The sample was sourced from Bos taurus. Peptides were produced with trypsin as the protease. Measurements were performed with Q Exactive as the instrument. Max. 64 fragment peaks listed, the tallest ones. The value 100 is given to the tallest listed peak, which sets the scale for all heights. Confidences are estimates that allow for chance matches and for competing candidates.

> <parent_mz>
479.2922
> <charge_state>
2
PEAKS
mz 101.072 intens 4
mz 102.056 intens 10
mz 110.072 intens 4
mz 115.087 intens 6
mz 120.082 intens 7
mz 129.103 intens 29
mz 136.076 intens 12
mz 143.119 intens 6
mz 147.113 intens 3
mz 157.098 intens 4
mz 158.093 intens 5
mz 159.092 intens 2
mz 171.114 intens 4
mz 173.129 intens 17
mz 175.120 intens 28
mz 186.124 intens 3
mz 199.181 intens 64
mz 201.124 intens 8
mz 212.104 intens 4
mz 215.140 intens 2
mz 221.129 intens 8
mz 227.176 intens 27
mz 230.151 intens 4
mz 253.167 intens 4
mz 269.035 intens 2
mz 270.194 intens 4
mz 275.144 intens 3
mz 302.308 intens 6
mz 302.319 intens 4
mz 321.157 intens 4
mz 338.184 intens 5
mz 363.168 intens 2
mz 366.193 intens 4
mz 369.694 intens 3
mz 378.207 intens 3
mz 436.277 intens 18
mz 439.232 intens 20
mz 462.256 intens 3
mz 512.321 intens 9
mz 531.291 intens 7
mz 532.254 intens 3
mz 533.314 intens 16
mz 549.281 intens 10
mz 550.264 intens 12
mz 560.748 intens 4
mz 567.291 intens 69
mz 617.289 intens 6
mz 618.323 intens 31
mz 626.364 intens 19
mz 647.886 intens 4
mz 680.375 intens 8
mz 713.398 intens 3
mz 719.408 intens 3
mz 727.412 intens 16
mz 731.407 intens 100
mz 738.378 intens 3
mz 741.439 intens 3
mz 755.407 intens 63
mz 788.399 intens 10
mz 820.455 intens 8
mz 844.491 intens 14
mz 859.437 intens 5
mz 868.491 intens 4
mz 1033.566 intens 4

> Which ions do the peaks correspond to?
731.407 is y6 | 199.181 is a2 | 618.323 is y5 | 175.120 is y1 | 227.176 is b2 | 844.491 is y7 | 102.056 is imm E | 531.291 is y4 | 158.093 is y1-NH3 | 713.398 is y6-H2O

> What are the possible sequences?
IILSNIER
How sure: confident, 99%

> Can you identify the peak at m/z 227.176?
m/z: 227.176 | Ion: b2 | Description: the first 2 residues (II), charge 1+